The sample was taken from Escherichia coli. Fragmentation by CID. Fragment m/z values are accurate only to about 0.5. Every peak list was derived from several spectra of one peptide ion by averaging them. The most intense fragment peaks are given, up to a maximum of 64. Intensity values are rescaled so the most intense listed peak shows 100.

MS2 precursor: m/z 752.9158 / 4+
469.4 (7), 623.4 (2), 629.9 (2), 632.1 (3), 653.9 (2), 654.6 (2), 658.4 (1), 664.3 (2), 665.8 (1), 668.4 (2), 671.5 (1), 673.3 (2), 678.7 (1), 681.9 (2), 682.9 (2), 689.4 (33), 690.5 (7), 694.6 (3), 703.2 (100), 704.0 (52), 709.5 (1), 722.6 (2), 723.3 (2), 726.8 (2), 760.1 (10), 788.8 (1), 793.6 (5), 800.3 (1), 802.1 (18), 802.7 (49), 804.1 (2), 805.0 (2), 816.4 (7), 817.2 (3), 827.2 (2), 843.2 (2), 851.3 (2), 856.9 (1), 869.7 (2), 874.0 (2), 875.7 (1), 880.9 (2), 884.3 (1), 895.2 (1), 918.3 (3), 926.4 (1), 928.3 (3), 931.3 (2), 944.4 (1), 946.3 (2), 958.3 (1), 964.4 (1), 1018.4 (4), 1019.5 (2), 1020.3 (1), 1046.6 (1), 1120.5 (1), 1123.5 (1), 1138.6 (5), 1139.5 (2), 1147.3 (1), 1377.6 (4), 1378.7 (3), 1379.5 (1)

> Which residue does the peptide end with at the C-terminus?
K = lysine.

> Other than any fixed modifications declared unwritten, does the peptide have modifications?
Nope.

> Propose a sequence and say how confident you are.
AAIINALHLTEDDILPGLPIQVATTGHSK - 99%

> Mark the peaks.
y9 928.3; y11 1138.6; y14(2+) 703.2; y14(3+) 469.4; y15(2+) 760.1; y16(2+) 816.4; y17(2+) 874.0; y18(2+) 931.3; b10 1018.4; b13 1377.6; b13(2+) 689.4; b15(2+) 802.7; b10 13C 1019.5; y11 13C 1139.5; b13 13C 1378.7